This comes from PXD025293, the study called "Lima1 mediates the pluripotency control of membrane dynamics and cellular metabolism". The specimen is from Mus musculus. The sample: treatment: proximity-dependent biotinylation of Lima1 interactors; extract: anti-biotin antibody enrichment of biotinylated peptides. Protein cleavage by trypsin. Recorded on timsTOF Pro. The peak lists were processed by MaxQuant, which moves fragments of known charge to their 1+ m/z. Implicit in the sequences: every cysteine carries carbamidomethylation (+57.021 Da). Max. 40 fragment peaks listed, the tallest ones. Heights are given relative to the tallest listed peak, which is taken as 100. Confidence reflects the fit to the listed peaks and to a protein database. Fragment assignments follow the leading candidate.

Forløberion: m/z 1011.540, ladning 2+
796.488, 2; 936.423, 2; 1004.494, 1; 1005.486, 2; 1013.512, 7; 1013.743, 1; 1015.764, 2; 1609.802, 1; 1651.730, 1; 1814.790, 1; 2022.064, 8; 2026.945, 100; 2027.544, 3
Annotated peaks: 796.49 (b9), 1609.80 (y16)
Potential peptides:
* ITVVGVGAVGM[+15.9949]ACAISILM[+15.9949]K (possible)